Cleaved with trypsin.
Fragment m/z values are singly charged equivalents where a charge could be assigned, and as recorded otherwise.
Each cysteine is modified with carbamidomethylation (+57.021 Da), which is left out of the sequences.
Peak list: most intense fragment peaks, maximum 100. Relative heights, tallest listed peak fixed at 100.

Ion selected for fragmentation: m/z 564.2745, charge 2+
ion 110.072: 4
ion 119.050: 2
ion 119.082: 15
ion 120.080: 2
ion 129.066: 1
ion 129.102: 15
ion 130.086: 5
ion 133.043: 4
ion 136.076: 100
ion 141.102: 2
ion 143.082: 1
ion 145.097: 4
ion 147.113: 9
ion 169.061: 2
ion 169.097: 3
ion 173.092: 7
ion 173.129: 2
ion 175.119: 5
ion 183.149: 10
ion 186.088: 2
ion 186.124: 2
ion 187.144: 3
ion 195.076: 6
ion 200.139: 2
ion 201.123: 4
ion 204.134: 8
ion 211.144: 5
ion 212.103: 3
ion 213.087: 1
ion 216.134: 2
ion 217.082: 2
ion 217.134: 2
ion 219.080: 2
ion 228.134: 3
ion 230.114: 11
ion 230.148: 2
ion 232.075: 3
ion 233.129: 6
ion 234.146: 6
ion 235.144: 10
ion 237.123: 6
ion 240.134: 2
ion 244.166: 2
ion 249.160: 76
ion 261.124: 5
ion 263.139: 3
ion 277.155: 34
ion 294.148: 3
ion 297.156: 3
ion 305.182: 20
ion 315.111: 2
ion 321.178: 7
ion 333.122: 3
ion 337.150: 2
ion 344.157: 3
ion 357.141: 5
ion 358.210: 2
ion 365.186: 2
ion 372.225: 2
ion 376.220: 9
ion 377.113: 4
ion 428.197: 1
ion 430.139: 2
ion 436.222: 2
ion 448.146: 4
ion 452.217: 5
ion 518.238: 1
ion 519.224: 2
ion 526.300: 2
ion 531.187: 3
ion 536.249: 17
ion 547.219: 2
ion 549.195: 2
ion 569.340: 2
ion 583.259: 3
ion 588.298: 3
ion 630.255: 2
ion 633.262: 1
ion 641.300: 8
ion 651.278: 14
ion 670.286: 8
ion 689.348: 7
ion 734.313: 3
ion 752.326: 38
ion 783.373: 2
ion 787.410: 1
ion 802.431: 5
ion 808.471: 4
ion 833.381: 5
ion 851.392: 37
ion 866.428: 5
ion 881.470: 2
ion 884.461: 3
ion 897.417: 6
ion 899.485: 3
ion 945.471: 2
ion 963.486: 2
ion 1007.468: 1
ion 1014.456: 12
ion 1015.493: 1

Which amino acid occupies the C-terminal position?
Lysine, K.

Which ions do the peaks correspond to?
147.113 is y1, 204.134 is y2, 305.182 is y3, 536.249 is y5, 651.278 is y6, 851.392 is y8, 1014.456 is y9, 277.155 is b2, 376.220 is b3, 752.326 is b6, 129.102 is y1-H2O, 130.086 is y1-NH3, 186.124 is y2-H2O, 518.238 is y5-H2O, 519.224 is y5-NH3, 633.262 is y6-H2O, 833.381 is y8-H2O, 358.210 is b3-H2O, 734.313 is b6-H2O, 249.160 is a2, 145.097 is int. AT-CO, 173.092 is int. AT, 173.129 is int. VT-CO, 201.123 is int. VT, 212.103 is int. ATG-H2O, 217.082 is int. TD, 230.114 is int. ATG, 232.075 is int. CA, 235.144 is int. YV-CO, 263.139 is int. YV, 315.111 is int. CAT-H2O, 333.122 is int. CAT, 377.113 is int. TDC, 448.146 is int. TDCA, 133.043 is immonium C(cam), 136.076 is immonium Y

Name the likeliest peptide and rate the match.
IYVTDCATGK (99%)

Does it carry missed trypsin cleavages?
None.

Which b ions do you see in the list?
b2, b3 and b6.

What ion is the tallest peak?
Assignment for m/z 136.076: immonium Y, i.e. the immonium ion of tyrosine.

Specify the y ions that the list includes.
y1, y2, y3, y5, y6, y8 and y9.